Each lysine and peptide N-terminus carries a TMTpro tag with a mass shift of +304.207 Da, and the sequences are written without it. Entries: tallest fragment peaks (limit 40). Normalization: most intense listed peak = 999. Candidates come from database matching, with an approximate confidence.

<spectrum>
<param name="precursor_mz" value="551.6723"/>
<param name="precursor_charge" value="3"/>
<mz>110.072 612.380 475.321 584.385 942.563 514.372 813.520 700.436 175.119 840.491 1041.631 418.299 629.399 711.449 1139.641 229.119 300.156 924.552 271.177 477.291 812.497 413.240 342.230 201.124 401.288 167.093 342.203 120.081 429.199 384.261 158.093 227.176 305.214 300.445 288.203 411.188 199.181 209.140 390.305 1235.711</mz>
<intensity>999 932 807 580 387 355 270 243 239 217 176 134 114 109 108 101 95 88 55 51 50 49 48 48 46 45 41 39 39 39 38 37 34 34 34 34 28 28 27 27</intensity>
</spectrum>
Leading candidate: LGHVELADLLLR - near certain
Modifications: only the fixed ones | Formula: C69[13C]7H130N18[15N]2O20 | Calculated mass: 1651.9946 Da | Precursor mass error: +0.3 ppm | Intensity explained: 97% | Organism: Homo sapiens
Fragment matches:
m/z 110.07: imm H
m/z 158.09: y1-NH3
m/z 175.12: y1
m/z 199.18: internal-LL-CO
m/z 201.12: internal-VE-CO
m/z 227.18: internal-LL
m/z 229.12: internal-VE
m/z 271.18: y2-NH3
m/z 288.20: y2
m/z 300.16: internal-LAD
m/z 305.21: cleaved tag
m/z 342.20: internal-VEL
m/z 384.26: y3-NH3
m/z 390.31: a1
m/z 401.29: y3
m/z 413.24: internal-VELA
m/z 418.30: b1
m/z 429.20: internal-ELAD
m/z 475.32: b2
m/z 477.29: b6 2+
m/z 514.37: y4
m/z 584.39: a3
m/z 612.38: b3
m/z 629.40: y5
m/z 700.44: y6
m/z 711.45: b4
m/z 812.50: a5
m/z 813.52: y7
m/z 840.49: b5
m/z 924.55: y8-H2O
m/z 942.56: y8
m/z 1041.63: y9
m/z 1139.64: b8
m/z 1235.71: y11

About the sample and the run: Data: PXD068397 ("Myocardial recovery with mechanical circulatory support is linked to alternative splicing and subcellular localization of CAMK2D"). Species: Homo sapiens. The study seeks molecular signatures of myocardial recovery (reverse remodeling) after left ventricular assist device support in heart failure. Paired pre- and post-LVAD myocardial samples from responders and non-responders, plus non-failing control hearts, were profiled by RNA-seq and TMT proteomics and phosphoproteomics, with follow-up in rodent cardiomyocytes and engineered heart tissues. Digestion protease: trypsin. Tandem mass spectra were obtained on Q Exactive HF-X. Charge deconvolution was applied to those fragments whose charge was readable.